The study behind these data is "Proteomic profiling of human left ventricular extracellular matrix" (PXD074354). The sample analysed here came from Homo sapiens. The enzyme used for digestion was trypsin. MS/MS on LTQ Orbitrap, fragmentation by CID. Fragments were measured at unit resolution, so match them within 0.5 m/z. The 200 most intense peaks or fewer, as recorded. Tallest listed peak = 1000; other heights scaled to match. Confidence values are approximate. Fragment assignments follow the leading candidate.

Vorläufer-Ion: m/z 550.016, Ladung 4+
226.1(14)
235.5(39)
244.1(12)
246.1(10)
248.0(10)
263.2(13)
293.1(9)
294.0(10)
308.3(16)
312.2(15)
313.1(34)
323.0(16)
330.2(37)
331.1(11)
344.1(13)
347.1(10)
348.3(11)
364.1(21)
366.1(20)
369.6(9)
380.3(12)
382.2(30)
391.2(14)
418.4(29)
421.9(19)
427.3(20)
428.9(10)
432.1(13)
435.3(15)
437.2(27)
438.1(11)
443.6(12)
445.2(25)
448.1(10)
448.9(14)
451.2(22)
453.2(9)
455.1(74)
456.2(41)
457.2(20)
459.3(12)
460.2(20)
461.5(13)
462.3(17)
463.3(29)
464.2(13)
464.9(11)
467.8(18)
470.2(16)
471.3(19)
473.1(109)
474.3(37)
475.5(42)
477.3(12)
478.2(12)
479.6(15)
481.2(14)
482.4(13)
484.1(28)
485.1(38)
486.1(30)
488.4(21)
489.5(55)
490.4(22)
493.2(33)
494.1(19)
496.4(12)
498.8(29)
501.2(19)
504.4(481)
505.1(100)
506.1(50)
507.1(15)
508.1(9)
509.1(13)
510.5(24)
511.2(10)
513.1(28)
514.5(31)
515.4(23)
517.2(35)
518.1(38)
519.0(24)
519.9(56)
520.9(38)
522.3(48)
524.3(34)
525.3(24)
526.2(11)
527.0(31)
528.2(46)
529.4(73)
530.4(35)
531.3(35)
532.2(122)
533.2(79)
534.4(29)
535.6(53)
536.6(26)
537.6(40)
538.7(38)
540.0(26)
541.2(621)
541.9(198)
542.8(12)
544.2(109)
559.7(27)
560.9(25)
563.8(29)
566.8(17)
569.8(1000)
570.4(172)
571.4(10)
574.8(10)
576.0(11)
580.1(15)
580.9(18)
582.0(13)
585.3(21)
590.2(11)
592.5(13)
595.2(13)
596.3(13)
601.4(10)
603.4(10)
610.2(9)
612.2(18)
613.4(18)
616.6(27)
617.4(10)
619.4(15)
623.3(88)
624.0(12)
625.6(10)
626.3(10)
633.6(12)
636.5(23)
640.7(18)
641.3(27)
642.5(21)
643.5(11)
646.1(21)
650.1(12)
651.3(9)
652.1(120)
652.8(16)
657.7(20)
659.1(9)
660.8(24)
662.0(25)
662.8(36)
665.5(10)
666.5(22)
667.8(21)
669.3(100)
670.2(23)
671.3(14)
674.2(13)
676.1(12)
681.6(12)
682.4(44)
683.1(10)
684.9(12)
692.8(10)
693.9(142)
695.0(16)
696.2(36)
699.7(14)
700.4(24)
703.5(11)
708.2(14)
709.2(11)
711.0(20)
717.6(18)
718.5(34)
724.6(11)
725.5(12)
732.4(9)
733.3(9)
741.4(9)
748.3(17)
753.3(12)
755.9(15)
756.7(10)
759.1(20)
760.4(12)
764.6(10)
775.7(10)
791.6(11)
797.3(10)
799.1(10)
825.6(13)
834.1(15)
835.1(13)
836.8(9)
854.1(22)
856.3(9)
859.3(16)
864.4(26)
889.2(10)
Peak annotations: y(16)+++ at 569.8; y(14)+++ at 504.4; y(18)+++ at 652.1; b(4)-H2O at 473.1; b(6)-H2O at 669.3; y(11)++ or y(17)+++ at 623.3; b(6)-H2O 13C at 670.2; y(5) at 585.3
Proposed sequence: ENSC(cam)PVGAHIAILSYN(deam)SHAR (highly likely)
PTMs: carbamidomethylation on C4 and deamidation on N16
Chemical formula: C93H145N29O31S
Calculated monoisotopic mass: 2196.0382 Da
Matched intensity: 27%
Cleavages seen: 4 of 19
Species: Homo sapiens
Order taken from the database: E1-N2, S3-C4, P5-V6, G7-Y15, N16-R20